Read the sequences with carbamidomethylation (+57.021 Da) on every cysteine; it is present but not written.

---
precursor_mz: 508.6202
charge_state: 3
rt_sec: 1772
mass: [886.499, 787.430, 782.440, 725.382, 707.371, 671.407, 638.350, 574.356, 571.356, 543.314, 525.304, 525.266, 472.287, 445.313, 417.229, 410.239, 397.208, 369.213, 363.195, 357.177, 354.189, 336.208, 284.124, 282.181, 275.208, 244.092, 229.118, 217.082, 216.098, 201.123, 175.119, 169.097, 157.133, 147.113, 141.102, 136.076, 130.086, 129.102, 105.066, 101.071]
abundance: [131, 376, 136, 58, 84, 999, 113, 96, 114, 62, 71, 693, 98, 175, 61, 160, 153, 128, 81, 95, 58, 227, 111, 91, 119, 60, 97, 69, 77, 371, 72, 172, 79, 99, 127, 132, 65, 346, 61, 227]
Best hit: PALQDLSQPEGLKK
Certainty: confident
Alternatives: nothing close
Calculated monoisotopic mass: 1522.8355 Da
Precursor mass error: +2.1 ppm
Explained intensity: 79%
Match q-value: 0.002
Observed mass: 1522.839 Da
Order taken from the database: P1-A2, G11-L12
Interpreted peaks:
147.113	y1
275.208	y2
445.313	y4
574.356	y5
671.407	y6
336.208	y6^2+
886.499	y8
169.097	b2
282.181	b3
410.239	b4
525.266	b5
638.350	b6
725.382	b7
129.102	y1-18
130.086	y1-17
782.440	y7-17
707.371	b7-18
141.102	a2
201.123	int. LS
216.098	int. SQ
229.118	int. DL
244.092	int. QD
284.124	int. PEG
357.177	int. LQD
397.208	int. PEGL
525.304	int. PEGLK
101.071	imm. Q

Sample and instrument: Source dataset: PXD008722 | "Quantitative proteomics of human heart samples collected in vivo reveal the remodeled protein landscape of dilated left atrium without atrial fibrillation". Material from Homo sapiens was analysed. Experimental condition: material: right atrium biopsy; clinical group: mitral valve regurgitation; fraction: 10. The protease here was trypsin. Instrument: Q Exactive (fragmentation by HCD).